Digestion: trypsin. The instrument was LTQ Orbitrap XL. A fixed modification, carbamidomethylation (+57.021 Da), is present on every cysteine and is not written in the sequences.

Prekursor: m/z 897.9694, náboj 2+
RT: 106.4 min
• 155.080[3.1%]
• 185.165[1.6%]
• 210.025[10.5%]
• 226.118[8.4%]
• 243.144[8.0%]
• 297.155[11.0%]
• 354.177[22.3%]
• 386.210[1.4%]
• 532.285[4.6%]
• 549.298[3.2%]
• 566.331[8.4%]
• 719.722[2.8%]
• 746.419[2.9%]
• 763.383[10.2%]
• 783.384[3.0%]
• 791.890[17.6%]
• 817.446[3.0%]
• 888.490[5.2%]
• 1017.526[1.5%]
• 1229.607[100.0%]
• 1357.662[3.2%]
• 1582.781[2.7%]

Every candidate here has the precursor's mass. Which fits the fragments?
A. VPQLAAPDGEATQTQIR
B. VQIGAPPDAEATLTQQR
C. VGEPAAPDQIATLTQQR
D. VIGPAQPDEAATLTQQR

Answer: D
b and y ions matched: 3 for A, 6 for B, 3 for C and 11 for D.

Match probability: 99%
Explained peaks: 1229.607 [y11]; 354.177 [internal GPAQ]; 791.890 [y15^2+]; 297.155 [internal PAQ]; 763.383 [y14^2+]; 226.118 [internal QP]; 566.331 [b6]; 888.490 [y8]; 532.285 [y4]; 1357.662 [y12]; 549.298 [b6-NH3]; 155.080 [internal GP]; 783.384 [y15-NH3^2+]; 817.446 [y7]; 746.419 [y6]; 1582.781 [y15]; 185.165 [a2]; 1017.526 [y9]